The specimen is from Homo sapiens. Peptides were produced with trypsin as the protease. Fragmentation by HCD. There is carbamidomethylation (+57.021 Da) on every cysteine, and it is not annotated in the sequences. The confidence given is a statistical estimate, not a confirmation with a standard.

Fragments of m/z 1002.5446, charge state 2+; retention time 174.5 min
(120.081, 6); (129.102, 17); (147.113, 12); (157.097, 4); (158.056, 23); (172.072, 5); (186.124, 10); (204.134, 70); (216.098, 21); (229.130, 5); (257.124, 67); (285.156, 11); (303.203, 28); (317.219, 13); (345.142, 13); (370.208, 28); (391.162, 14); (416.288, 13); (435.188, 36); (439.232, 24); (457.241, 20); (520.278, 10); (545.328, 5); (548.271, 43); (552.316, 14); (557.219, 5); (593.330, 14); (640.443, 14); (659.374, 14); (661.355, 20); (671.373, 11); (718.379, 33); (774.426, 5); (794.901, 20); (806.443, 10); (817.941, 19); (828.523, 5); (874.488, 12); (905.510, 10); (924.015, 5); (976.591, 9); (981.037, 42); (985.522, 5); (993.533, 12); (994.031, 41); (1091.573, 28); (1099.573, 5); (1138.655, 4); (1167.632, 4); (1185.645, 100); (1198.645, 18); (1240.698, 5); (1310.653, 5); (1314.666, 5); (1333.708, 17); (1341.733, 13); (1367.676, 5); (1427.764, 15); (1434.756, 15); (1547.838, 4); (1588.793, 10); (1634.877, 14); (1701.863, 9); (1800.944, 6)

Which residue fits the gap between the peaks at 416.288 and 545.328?
Gap: 129.040 | Match: glutamate (E) | Residue mass: 129.043

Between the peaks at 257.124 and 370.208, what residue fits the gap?
The distance between the peaks is 113.084, which fits the residue mass of leucine or isoleucine (L/I), 113.084.

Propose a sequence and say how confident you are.
1. (+43.01)-NVLSLTNKGEVFNELVGK [very high, 99%]

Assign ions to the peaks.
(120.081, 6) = imm(F); (129.102, 17) = y1-H2O; (147.113, 12) = y1; (157.097, 4) = int(VG); (158.056, 23) = b1; (172.072, 5) = ?; (186.124, 10) = y2-H2O; (204.134, 70) = y2; (216.098, 21) = int(TN); (229.130, 5) = a2; (257.124, 67) = b2; (285.156, 11) = ?; (303.203, 28) = y3; (317.219, 13) = ?; (345.142, 13) = ?; (370.208, 28) = b3; (391.162, 14) = int(FNE); (416.288, 13) = y4; (435.188, 36) = ?; (439.232, 24) = b4-H2O; (457.241, 20) = b4; (520.278, 10) = ?; (545.328, 5) = y5; (548.271, 43) = ?; (552.316, 14) = b5-H2O; (557.219, 5) = ?; (593.330, 14) = ?; (640.443, 14) = ?; (659.374, 14) = y6; (661.355, 20) = ?; (671.373, 11) = b6; (718.379, 33) = ?; (774.426, 5) = y14^2; (794.901, 20) = b14^2; (806.443, 10) = y7; (817.941, 19) = y15^2; (828.523, 5) = ?; (874.488, 12) = y16^2; (905.510, 10) = y8; (924.015, 5) = y17^2; (976.591, 9) = ?; (981.037, 42) = ?; (985.522, 5) = ?; (993.533, 12) = precursor-H2O^2; (994.031, 41) = precursor-NH3^2; (1091.573, 28) = y10; (1099.573, 5) = b10; (1138.655, 4) = ?; (1167.632, 4) = ?; (1185.645, 100) = ?; (1198.645, 18) = b11; (1240.698, 5) = ?; (1310.653, 5) = ?; (1314.666, 5) = ?; (1333.708, 17) = y12; (1341.733, 13) = ?; (1367.676, 5) = ?; (1427.764, 15) = ?; (1434.756, 15) = y13; (1547.838, 4) = y14; (1588.793, 10) = b14; (1634.877, 14) = y15; (1701.863, 9) = b15; (1800.944, 6) = b16

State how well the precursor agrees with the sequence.
Theoretical m/z 1002.5417; mass error +2.9 ppm.